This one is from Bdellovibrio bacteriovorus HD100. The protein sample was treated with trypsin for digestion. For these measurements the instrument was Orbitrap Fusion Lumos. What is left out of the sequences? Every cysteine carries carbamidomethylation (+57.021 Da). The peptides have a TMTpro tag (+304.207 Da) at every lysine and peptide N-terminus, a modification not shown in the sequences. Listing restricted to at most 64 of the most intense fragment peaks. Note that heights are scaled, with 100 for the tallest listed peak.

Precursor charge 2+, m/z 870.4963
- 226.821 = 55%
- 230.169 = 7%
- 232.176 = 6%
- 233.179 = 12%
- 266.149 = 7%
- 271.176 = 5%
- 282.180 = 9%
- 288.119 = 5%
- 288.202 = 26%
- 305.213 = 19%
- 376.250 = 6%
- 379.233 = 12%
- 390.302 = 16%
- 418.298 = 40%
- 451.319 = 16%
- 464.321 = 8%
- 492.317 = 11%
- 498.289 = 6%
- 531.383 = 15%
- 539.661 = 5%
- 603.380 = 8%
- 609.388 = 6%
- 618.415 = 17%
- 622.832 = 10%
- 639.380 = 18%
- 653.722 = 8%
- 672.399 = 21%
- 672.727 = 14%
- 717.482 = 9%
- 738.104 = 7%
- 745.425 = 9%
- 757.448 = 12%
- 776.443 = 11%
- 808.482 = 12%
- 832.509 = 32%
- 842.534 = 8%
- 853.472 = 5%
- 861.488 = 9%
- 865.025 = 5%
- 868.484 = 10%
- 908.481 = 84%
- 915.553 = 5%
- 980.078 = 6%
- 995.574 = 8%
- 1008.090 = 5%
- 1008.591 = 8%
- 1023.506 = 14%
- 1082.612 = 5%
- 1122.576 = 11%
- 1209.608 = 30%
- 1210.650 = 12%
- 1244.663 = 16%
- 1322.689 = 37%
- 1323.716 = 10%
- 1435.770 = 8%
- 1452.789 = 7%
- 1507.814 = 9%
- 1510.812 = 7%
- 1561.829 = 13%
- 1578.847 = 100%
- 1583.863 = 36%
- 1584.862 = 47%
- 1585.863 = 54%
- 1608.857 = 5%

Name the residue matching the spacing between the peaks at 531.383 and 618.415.
Here the gap is 87.032, a match for serine (S) with its residue mass of 87.032.

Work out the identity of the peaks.
  288.202 y2
  745.425 y6
  908.481 y7
  1023.506 y8
  1122.576 y9
  1209.608 y10
  1322.689 y11
  418.298 b1
  531.383 b2
  618.415 b3
  717.482 b4
  832.509 b5
  995.574 b6
  1082.612 b7
  1210.650 b8
  1452.789 b10
  271.176 y2-NH3
  1435.770 b10-NH3
  390.302 a1
  861.488 precursor-H2O(2+)
  305.213 intact tag

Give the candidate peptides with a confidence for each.
* LLSVDYSQIELR (confidence 0.99)

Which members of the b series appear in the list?
b1, b2, b3, b4, b5, b6, b7, b8 and b10.

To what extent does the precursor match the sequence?
The mass error is -0.5 ppm, as the calculated m/z is 870.4968.